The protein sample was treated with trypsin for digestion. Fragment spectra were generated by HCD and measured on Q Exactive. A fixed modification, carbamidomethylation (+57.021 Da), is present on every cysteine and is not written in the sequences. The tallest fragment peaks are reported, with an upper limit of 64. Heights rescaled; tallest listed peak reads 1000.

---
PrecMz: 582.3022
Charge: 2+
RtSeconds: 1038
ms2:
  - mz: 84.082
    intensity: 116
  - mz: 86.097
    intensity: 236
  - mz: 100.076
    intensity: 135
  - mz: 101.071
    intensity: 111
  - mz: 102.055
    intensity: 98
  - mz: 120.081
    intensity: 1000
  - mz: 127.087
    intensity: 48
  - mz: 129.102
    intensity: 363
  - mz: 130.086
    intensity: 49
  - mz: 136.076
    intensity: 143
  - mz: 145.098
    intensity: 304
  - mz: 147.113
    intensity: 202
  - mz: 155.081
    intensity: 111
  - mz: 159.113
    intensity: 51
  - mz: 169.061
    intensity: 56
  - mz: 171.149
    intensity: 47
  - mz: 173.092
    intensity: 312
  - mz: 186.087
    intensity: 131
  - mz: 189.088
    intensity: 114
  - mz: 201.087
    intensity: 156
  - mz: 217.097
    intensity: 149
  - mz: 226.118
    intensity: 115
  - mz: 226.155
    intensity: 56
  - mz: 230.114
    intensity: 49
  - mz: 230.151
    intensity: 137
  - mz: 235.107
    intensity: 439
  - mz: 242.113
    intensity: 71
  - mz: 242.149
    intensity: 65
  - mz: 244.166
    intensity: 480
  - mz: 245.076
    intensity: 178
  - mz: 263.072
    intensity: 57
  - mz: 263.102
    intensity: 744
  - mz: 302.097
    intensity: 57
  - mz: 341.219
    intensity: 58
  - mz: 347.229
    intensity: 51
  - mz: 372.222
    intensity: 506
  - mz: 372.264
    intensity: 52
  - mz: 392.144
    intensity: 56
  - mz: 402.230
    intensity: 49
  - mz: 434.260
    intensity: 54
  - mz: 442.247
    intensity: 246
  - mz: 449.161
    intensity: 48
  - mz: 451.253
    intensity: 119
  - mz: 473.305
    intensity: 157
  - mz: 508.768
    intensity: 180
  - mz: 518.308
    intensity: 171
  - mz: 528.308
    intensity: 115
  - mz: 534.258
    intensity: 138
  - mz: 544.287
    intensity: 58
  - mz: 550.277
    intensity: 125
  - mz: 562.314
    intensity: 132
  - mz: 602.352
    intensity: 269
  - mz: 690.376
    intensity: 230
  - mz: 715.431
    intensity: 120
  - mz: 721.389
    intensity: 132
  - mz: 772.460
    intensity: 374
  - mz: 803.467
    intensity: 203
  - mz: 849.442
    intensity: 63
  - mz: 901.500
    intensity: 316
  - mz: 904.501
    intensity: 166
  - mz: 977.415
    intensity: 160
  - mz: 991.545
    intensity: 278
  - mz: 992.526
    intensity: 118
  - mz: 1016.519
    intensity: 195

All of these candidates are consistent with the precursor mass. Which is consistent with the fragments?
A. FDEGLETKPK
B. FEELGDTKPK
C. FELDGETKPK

The answer is A.

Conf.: 99%
Identified fragments:
m/z 84.082: imm(K-NH3)
m/z 86.097: imm(L/I)
m/z 102.055: imm(E)
m/z 120.081: imm(F)
m/z 129.102: y1-H2O+
m/z 130.086: y1-NH3+
m/z 147.113: y1+
m/z 226.155: y2-H2O+
m/z 230.151: int(TK)
m/z 235.107: a2+
m/z 244.166: y2+
m/z 245.076: int(DE)
m/z 263.102: b2+
m/z 302.097: int(DEG)
m/z 372.264: y3+
m/z 392.144: b3+
m/z 442.247: y8-H2O++
m/z 449.161: b4+
m/z 451.253: y8++
m/z 473.305: y4+
m/z 508.768: y9++
m/z 602.352: y5+
m/z 715.431: y6+
m/z 772.460: y7+
m/z 901.500: y8+
m/z 1016.519: y9+
Further peaks fit a co-eluting peptide: ATSTLQQSSLK (2+, m/z 582.32): b2+ 173.092, y3+ 347.229, y4+ 434.260, y6+ 690.376, y7+ 803.467, y9+ 991.545